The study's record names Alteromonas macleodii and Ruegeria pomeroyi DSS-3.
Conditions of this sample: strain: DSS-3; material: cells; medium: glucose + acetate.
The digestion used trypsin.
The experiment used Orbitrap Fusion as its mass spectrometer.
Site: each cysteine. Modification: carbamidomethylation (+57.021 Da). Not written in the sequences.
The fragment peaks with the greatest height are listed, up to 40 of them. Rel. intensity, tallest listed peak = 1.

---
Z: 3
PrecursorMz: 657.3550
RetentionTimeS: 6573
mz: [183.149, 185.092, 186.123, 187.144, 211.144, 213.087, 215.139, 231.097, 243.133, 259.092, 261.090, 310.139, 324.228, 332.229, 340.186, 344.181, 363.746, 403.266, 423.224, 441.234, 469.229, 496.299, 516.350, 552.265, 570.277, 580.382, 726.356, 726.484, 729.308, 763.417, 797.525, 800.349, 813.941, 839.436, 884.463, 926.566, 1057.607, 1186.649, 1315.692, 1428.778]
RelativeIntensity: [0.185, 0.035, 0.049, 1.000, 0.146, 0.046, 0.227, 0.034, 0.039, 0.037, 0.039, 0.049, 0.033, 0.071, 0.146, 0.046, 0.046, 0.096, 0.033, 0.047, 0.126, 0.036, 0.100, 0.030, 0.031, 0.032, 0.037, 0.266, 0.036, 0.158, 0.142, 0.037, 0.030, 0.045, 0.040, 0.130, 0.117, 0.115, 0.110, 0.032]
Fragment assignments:
y3	332.229
y4	403.266
y5	516.350
y7	726.484
y7++	363.746
y8	797.525
y9	926.566
y10	1057.607
y11	1186.649
y12	1315.692
y13	1428.778
y14++	763.417
y15++	813.941
b2	215.139
b3	344.181
a2	187.144
internal-PL-CO	183.149
internal-GK	186.123
internal-PL	211.144
internal-ET-H2O	213.087
internal-ET	231.097
internal-IE	243.133
internal-EE	259.092
internal-EM	261.090
internal-PIL	324.228
internal-PLE	340.186
internal-IETP	441.234
internal-PLEE	469.229
internal-PILAGK	580.382
internal-PLEEME	729.308
Putative IDs:
#1 TIETPLEEMEAPILAGKK [99%]
Calculated monoisotopic mass: 1969.0442 Da | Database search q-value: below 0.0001 | Protein match: Uracil phosphoribosyltransferase (upp, Q5LPC2) | Neutral mass: 1969.043 Da | Residues whose order the peaks leave open: T1-I2, P12-I13, G16-K18